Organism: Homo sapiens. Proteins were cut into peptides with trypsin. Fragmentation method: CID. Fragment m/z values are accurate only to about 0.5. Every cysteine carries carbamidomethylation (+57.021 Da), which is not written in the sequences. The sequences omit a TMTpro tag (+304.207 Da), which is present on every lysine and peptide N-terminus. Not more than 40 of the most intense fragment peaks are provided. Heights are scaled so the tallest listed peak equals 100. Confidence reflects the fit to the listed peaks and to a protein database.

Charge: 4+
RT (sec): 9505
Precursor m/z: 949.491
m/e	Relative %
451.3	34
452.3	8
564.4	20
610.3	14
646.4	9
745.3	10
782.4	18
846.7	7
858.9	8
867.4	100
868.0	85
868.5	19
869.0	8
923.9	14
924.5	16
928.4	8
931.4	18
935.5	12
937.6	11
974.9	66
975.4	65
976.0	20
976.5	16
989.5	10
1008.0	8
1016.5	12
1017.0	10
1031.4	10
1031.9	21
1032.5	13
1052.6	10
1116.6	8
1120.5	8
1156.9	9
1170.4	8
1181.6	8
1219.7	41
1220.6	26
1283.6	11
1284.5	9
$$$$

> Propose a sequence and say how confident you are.
EVLVEDMVSQEEAQGLPSSELDAVENQLK
Assignment confidence: confident, 99%
Competing matches: none

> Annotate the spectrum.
{"y1": 451.3, "y1 M+1": 452.3, "y2": 564.4, "b3": 646.4, "b4": 745.3, "y13^2": 867.4, "y14^2": 924.5, "y5": 935.5, "b14-18^2": 937.6, "b15^2": 974.9, "b6": 989.5, "y16^2": 1016.5, "b16^2": 1031.9, "y18^2": 1116.6, "b7": 1120.5, "y19^2": 1181.6, "b8": 1219.7, "y8": 1220.6}

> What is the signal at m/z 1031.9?
That's b16^2 at m/z 1031.9, in other words the first 16 residues (EVLVEDMVSQEEAQGL), charge 2+.

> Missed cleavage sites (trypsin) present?
Missed sites: 0.

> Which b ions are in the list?
b3, b4, b6, b7, b8, b15 and b16.

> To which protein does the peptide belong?
Zinc finger protein 24 (ZNF24, P17028), residues 149 to 177.